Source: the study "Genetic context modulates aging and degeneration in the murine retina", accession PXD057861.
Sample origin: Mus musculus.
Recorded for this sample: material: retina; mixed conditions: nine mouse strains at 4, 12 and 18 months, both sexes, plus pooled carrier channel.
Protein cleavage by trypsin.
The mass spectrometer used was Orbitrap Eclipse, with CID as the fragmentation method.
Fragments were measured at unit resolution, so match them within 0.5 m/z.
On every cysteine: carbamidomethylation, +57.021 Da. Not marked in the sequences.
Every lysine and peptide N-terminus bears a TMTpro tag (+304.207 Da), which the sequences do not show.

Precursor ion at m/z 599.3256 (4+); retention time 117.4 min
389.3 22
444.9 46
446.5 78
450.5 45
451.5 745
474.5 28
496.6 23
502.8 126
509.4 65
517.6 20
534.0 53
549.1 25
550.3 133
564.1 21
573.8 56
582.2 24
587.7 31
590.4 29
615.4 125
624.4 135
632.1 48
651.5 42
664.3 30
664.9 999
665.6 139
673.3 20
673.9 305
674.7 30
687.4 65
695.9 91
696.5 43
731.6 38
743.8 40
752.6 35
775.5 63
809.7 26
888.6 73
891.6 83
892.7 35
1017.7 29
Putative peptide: LVFLNLQGNSLCQEEGIR (0.90)
Mods: only the fixed ones | Formula: C98[13C]7H173N27[15N]2O32S | Monoisotopic mass: 2393.2698 Da | Precursor error: +1.5 ppm | Share of listed intensity explained: 37% | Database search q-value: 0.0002 | Order taken from the database: L1-V2, N5-Q7, G8-L11, Q13-E14, E15-R18
Identified fragments: 474.5 -> y4, 731.6 -> y6, 891.6 -> y7, 632.1 -> y11(2+), 809.7 -> y14(2+), 517.6 -> b2, 664.9 -> b3, 502.8 -> y8(2+) or b6(2+), 695.9 -> y12(2+) or b10(2+), 892.7 -> y7 iso1